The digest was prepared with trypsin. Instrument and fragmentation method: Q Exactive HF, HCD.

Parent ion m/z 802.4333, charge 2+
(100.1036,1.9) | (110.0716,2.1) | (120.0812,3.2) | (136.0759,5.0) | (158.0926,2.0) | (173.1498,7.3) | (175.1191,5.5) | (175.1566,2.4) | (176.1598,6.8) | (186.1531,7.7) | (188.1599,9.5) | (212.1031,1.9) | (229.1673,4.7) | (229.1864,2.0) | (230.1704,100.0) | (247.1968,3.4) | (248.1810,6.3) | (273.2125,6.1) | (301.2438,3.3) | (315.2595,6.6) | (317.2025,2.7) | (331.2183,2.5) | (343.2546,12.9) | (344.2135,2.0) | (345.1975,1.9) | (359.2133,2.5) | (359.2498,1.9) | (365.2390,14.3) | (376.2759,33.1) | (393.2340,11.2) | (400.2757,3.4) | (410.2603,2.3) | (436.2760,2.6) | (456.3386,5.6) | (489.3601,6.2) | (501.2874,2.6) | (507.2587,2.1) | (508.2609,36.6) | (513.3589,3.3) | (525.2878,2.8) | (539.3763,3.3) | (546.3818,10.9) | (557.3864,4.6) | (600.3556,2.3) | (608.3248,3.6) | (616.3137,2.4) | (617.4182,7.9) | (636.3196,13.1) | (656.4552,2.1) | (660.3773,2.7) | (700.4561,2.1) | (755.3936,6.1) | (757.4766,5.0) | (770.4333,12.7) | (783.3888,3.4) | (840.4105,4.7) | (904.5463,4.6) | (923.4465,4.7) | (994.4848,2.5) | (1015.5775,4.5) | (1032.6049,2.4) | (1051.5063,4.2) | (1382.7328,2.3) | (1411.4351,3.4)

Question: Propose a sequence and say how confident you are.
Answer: {"[+229.1629]-YDQFGM[+15.9949]AGIK[+229.1629]": 0.99}

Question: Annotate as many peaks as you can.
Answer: 120.0812 [imm. F]; 136.0759 [imm. Y]; 230.1704 [whole tag]; 359.2498 [y1-NH3]; 365.2390 [a1]; 376.2759 [y1]; 393.2340 [b1]; 489.3601 [y2]; 508.2609 [b2]; 546.3818 [y3]; 608.3248 [a3]; 617.4182 [y4]; 636.3196 [b3]; 700.4561 [y5-CH4SO]; 755.3936 [a4]; 757.4766 [y6-CH4SO]; 770.4333 [p-CH4SO^2]; 783.3888 [b4]; 840.4105 [b5]; 904.5463 [y7-CH4SO]; 923.4465 [b6-CH4SO]; 994.4848 [b7-CH4SO]; 1032.6049 [y8-CH4SO]; 1051.5063 [b8-CH4SO]

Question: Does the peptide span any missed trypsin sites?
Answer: None present.